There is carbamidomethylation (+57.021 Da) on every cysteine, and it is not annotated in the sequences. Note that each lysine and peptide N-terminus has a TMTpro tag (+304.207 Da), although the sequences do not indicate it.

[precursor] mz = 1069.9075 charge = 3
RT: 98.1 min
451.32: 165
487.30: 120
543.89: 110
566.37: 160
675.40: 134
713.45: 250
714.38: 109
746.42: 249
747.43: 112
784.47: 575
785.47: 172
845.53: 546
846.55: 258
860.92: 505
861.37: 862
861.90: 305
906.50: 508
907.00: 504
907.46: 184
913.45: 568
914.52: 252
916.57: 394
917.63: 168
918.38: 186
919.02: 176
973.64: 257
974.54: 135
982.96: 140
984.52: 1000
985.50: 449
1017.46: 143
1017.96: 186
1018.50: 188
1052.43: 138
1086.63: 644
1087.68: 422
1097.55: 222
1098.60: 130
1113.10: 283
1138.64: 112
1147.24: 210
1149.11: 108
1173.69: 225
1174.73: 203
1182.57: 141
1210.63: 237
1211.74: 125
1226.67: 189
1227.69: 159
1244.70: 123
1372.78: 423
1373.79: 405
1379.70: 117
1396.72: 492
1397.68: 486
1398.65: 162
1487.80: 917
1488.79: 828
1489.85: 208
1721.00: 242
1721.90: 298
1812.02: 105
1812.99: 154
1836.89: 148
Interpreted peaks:
- y1, 451.32
- y2, 566.37
- y3, 713.45
- y4, 784.47
- y5, 913.45
- y6, 984.52
- y7, 1097.55
- y8, 1210.63
- y10, 1396.72
- y13, 1721.00
- y13(2+), 861.37
- y14(2+), 918.38
- y15(2+), 982.96
- y16(2+), 1018.50
- y20(2+), 1182.57
- b4, 675.40
- b5, 746.42
- b6, 845.53
- b7, 916.57
- b8(2+), 487.30
- b9, 1086.63
- b9(2+), 543.89
- b10, 1173.69
- b11, 1244.70
- b12, 1372.78
- b13, 1487.80
- b16, 1812.02
- b16(2+), 906.50
- b20(2+), 1113.10
- b11-H2O, 1226.67
- b8 or y15-H2O(2+), 973.64
- y10-NH3 or b25(2+), 1379.70
- y3 iso1, 714.38
- b5 iso1, 747.43
- y4 iso1, 785.47
- b6 iso1, 846.55
- y5 iso1, 914.52
- b7 iso1, 917.63
- y6 iso1, 985.50
- b9 iso1, 1087.68
- y7 iso1, 1098.60
- b10 iso1, 1174.73
- y8 iso1, 1211.74
- b11-H2O iso1, 1227.69
- b12 iso1, 1373.79
- y10 iso1, 1397.68
- b13 iso1, 1488.79
- y13 iso1, 1721.90
Best match: ADIAAVAGLSAQDPQVGELIAEAM[+15.9949]DK - 99%
Modifications: oxidation on M24 | Chemical formula: C126[13C]14H233N31[15N]4O47S | Mass error: +0.5 ppm | Protein's organism: Streptomyces formicae | Stretches of unproven order: A1-A4, P14-V16, G17-E18

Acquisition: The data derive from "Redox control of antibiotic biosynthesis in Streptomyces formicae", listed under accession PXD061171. Material from Streptomyces formicae was analysed. Conditions of this sample: material: whole-cell biomass; medium: SFM agar; time: 5 days growth. The enzyme used for digestion was trypsin. Spectra from Orbitrap Eclipse, fragmentation method CID. Low-resolution MS/MS; allow 0.5 m/z on fragment masses.